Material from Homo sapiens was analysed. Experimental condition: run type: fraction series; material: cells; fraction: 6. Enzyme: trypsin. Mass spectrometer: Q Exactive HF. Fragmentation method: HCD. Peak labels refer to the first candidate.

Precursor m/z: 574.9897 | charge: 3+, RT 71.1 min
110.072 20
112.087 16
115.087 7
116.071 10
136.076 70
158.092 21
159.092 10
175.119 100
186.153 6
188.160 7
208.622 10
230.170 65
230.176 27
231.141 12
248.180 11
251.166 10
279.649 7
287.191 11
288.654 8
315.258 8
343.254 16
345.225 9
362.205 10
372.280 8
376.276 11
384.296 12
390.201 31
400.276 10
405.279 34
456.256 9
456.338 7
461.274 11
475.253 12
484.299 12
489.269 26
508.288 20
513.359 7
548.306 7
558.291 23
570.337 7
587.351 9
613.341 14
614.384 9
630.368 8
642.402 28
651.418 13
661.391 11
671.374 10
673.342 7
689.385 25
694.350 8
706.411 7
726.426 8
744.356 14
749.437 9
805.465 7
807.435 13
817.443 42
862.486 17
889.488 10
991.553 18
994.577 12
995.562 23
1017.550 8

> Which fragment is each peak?
175.119 y1, 251.166 y4(2+), 630.368 y5, 390.201 b1, 489.269 b2, 689.385 b4, 817.443 b5, 158.092 y1-17, 484.299 y4-17, 613.341 y5-17, 726.426 y6-17, 889.488 y7-17, 1017.550 y8-17, 558.291 b3-18, 671.374 b4-18, 362.205 a1, 461.274 a2, 548.306 a3, 661.391 a4, 456.256 int(EAVR), 112.087 immonium R-17, 136.076 immonium Y, 230.170 tag ion

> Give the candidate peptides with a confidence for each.
(tmt)-C(cam)VSIQYLEAVRR
Assignment confidence: near certain
Other contenders: none in contention

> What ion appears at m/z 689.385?
The signal at m/z 689.385 corresponds to b4, namely the first 4 residues (CVSI), charge 1+.

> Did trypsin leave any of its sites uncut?
1: after R11.

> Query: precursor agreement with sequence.
That is an error of +1.3 ppm, since the calculated m/z is 574.9889.